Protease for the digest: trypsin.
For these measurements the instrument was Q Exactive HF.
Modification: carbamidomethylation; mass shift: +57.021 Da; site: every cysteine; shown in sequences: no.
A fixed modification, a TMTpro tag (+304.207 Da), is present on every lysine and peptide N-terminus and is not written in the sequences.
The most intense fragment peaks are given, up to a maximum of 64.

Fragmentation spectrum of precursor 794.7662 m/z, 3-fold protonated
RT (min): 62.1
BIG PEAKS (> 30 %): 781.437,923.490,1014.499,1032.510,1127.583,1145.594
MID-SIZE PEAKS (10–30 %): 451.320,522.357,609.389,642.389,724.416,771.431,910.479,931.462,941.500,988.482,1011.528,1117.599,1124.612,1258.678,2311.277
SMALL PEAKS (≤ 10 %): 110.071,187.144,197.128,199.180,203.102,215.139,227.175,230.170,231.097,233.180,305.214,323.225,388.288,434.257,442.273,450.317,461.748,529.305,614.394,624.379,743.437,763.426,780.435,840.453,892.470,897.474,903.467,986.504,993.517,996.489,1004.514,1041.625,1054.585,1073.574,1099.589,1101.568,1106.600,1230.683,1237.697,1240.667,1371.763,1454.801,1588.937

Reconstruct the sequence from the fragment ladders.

Precursor: m/z 794.7662; charge: 3+; neutral mass: 2381.277 Da.

y series from the C-terminal end, starting value H2O + H+ (19.018):
y1 451.320: +432.302 = K(+304.21)
y2 522.357: +71.037 = A
y3 609.389: +87.032 = S
y4 724.416: +115.027 = D
y5 781.437: +57.021 = G
y6 910.479: +129.042 = E
y7 1011.528: +101.049 = T
y8 1124.612: +113.084 = L/I
y9 1237.697: +113.085 = L/I
Gap between the last y ion and the whole peptide (MH+): 1144.59 = a stretch of undetermined residues

The b ladder begins at 1.007 (a proton) and is read from the N-terminus:
b1 442.273: +441.266 = H with the terminal +304.21
b2 529.305: +87.032 = S
b3 642.389: +113.084 = L/I
b4 771.431: +129.042 = E
b5 931.462: +160.031 = C(+57.02)
b6 1032.510: +101.048 = T
b7 1145.594: +113.084 = L/I
b8 1258.678: +113.084 = L/I
b9 1371.763: +113.085 = L/I

Assigned peptide HSLECTLILTEGDSAK, theoretical mass 2381.276 Da. Telling L from I takes more than these masses.

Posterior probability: 0.99
Identified fragments:
- imm(H), 110.07
- internal-TL-CO, 187.14
- internal-TL-H2O, 197.13
- internal-LI-CO, 199.18
- internal-TE-CO, 203.10
- internal-TL, 215.14
- internal-LI, 227.18
- internal-TE, 231.10
- intact tag, 305.21
- b1, 442.27
- y1, 451.32
- y2, 522.36
- b2, 529.31
- y3, 609.39
- a3, 614.39
- b3-H2O, 624.38
- b3, 642.39
- y4, 724.42
- a4, 743.44
- y5-H2O, 763.43
- b4, 771.43
- y5, 781.44
- y6-H2O, 892.47
- a5, 903.47
- y6, 910.48
- b5, 931.46
- y7-H2O, 993.52
- a6, 1004.51
- y7, 1011.53
- b6-H2O, 1014.50
- b6, 1032.51
- y8-H2O, 1106.60
- a7, 1117.60
- y8, 1124.61
- b7-H2O, 1127.58
- b7, 1145.59
- a8, 1230.68
- y9, 1237.70
- b8-H2O, 1240.67
- b8, 1258.68
- b9, 1371.76
- b10-H2O, 1454.80